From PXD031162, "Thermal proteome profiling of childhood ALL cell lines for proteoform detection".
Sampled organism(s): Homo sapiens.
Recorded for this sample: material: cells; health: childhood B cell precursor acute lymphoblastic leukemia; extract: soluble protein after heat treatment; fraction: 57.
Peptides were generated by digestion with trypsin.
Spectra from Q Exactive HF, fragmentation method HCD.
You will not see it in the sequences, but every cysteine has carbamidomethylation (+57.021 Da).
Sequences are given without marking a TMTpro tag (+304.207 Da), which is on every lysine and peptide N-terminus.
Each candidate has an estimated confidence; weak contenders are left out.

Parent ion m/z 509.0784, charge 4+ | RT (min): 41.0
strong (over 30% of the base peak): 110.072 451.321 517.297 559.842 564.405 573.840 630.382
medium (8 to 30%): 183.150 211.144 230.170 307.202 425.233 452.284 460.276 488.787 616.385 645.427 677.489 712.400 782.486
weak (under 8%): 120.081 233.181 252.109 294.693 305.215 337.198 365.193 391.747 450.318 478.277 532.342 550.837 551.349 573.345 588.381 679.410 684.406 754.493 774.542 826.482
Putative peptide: GIGIHHGGLLPILK
P(correct): 0.99
Molecular formula: C83[13C]14H163N21[15N]4O21
Calculated mass: 2032.2806 Da
Error: +1.9 ppm
Matched intensity: 77%
Bond coverage: 11 of 13
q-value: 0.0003
Protein: Exosome RNA helicase MTR4 (MTREX, P42285)
Position in protein: 451-464
Neutral mass: 2032.284 Da
Residues whose order the peaks leave open: G1-G3
Annotated peaks: imm(H) 110.07, internal-LP-CO 183.15, internal-LP 211.14, internal-HGG 252.11, whole tag 305.22, internal-HGGL 365.19, b5(2+) 391.75, y1 451.32, b6(2+) 460.28, b7(2+) 488.79, b8(2+) 517.30, b3 532.34, y2 564.41, b9(2+) 573.84, b10(2+) 630.38, b4 645.43, y3 677.49, a5 754.49, y4 774.54, b5 782.49